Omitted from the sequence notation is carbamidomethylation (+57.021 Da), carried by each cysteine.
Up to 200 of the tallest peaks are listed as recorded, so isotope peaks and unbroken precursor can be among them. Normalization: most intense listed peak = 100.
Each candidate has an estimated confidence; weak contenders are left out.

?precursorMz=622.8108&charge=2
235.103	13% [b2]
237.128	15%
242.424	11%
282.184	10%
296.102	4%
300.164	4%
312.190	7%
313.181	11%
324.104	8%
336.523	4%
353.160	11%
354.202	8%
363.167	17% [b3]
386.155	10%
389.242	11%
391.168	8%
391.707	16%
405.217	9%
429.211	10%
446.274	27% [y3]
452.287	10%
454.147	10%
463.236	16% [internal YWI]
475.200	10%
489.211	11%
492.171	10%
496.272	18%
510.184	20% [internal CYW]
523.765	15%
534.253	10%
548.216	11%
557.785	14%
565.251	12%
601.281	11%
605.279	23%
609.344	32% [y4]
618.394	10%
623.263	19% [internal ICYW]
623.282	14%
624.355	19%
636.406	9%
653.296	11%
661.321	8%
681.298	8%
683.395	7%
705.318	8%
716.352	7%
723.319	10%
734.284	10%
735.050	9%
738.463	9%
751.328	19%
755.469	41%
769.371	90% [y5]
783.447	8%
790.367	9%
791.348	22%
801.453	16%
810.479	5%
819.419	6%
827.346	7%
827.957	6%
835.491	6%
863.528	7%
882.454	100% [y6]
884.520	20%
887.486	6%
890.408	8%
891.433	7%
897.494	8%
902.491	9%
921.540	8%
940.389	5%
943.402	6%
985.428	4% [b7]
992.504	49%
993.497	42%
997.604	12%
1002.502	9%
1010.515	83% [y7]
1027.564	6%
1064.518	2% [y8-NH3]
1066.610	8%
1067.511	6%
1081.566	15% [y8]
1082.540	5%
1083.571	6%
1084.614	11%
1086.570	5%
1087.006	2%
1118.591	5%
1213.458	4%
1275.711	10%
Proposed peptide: YAQICYWIK 99%
Mass error: +0.9 ppm; Explained intensity: 33%; Protein: Serine protease 23 (PRSS23, O95084); Protein positions: 366-374; Species: Homo sapiens; Neutral mass: 1243.607 Da

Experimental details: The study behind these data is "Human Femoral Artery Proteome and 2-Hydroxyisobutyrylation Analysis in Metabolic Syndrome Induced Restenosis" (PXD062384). The sample was prepared from Homo sapiens. Digestion: trypsin. The experiment used timsTOF Pro as its mass spectrometer. The software merged each recognised isotope cluster into one peak at charge 1.